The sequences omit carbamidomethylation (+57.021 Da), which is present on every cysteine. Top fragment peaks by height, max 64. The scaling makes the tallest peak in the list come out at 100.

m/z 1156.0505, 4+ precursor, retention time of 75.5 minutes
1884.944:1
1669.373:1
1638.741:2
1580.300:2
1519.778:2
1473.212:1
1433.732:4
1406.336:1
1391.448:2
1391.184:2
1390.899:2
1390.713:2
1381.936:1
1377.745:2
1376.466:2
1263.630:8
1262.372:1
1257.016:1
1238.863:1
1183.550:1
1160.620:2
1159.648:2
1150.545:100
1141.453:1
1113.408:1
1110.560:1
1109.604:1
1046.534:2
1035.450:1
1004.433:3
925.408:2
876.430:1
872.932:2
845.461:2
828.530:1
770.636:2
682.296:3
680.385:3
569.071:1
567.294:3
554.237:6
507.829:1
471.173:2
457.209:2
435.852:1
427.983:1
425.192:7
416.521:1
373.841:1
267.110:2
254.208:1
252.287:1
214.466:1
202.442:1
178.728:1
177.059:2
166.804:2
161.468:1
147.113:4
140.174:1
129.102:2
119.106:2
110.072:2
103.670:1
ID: WTHEQGSVMMFEHLINSN(deam)GIKPVMEQYGLIPEEDICFIK
Est. probability: 0.60
Close rivals: WTHEQGSVMMFEHLIN(deam)SNGIKPVMEQYGLIPEEDICFIK - 0.10; WTHEQGSVMMFEHLINSNGIKPVMEQYGLIPEEDICFIK via the M+1 peak - 0.10; WTHEQGSVMMFEHLINSNGIKPVMEQ(deam)YGLIPEEDICFIK - 0.05
Source protein: Deoxynucleoside triphosphate triphosphohydrolase SAMHD1 (SAMHD1, Q9Y3Z3)
Location: 231-269
Taxon: Homo sapiens
Fragment assignments under the best match:
1884.944:1 = ?
1669.373:1 = ?
1638.741:2 = ?
1580.300:2 = ?
1519.778:2 = ?
1473.212:1 = ?
1433.732:4 = y12
1406.336:1 = ?
1391.448:2 = ?
1391.184:2 = ?
1390.899:2 = ?
1390.713:2 = ?
1381.936:1 = ?
1377.745:2 = ?
1376.466:2 = ?
1263.630:8 = y10
1262.372:1 = ?
1257.016:1 = ?
1238.863:1 = ?
1183.550:1 = ?
1160.620:2 = ?
1159.648:2 = ?
1150.545:100 = y9
1141.453:1 = ?
1113.408:1 = ?
1110.560:1 = ?
1109.604:1 = ?
1046.534:2 = ?
1035.450:1 = ?
1004.433:3 = ?
925.408:2 = b8
876.430:1 = ?
872.932:2 = ?
845.461:2 = ?
828.530:1 = ?
770.636:2 = ?
682.296:3 = b5
680.385:3 = y5
569.071:1 = ?
567.294:3 = y4
554.237:6 = b4
507.829:1 = ?
471.173:2 = int. PEED
457.209:2 = int. PVME
435.852:1 = ?
427.983:1 = ?
425.192:7 = b3
416.521:1 = ?
373.841:1 = ?
267.110:2 = int. HE
254.208:1 = ?
252.287:1 = ?
214.466:1 = ?
202.442:1 = ?
178.728:1 = ?
177.059:2 = ?
166.804:2 = ?
161.468:1 = ?
147.113:4 = y1
140.174:1 = ?
129.102:2 = y1-H2O
119.106:2 = ?
110.072:2 = immonium H
103.670:1 = ?

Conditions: Taxonomy: Homo sapiens. Experimental condition: clinical group: histologically normal; time: adult; material: monocytes; extract: basic reversed-phase peptide fractionation; method: basic reversed-phase fractionation, LTQ Orbitrap Velos; fraction: 01. Proteolysis was carried out with trypsin. Fragment ions were generated by HCD.